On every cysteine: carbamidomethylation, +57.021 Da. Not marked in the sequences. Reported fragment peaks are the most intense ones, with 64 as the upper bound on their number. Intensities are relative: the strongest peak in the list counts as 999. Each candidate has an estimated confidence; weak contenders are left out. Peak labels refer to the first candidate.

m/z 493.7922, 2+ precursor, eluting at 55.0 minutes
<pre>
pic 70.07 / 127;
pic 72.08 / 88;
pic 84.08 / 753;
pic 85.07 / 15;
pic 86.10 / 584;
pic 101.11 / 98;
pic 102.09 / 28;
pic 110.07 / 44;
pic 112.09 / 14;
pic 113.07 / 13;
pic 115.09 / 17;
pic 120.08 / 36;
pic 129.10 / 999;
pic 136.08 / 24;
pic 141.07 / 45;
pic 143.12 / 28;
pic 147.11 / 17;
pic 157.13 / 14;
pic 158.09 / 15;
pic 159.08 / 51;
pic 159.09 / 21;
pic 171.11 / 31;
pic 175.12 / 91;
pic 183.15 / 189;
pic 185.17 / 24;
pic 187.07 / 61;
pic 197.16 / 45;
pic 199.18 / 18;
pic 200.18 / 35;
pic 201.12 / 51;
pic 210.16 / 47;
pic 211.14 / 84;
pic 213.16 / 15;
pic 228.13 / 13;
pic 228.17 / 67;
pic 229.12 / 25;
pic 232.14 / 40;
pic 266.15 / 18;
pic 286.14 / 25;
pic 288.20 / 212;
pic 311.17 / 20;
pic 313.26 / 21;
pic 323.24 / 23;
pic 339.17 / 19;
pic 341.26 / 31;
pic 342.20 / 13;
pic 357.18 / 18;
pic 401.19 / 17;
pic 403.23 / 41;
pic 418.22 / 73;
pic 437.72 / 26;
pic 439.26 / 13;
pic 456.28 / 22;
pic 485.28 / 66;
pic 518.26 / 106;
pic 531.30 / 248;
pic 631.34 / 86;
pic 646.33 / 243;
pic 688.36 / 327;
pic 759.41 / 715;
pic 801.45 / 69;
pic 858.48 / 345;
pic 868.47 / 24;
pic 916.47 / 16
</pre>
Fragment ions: y1 = 175.12; y2 = 232.14; y3 = 418.22; y4 = 531.30; y5 = 646.33; y6 = 759.41; y7 = 858.48; b2 = 228.17; b3 = 341.26; b4 = 456.28; y1-17 = 158.09; y3-17 = 401.19; b2-18 = 210.16; b2-17 = 211.14; b3-18 = 323.24; b4-17 = 439.26; a1 = 101.11; a2 = 200.18; a3 = 313.26; p-17^2+ = 485.28; int(VI-28) = 185.17; int(ID-28) = 201.12; int(VI) = 213.16; int(ID) = 229.12; int(IDL) = 342.20; immonium V = 72.08; immonium K-17 = 84.08; immonium L/I = 86.10; immonium R-17 = 112.09; immonium W = 159.09
Top hit: KVIDLWGR, probability 0.99
PTMs: none
Calculated monoisotopic mass: 985.5709 Da
Error: -1.1 ppm
Explained intensity: 58%
Bond coverage: 7 of 7
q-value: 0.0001
Order not shown by the fragments: none

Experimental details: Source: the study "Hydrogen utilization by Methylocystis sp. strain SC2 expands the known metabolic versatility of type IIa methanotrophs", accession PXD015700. Species of origin: Methylocystis hydrogenophila. Experimental condition: strain: SC2; material: cells. Proteolysis: trypsin. The instrument was Q Exactive.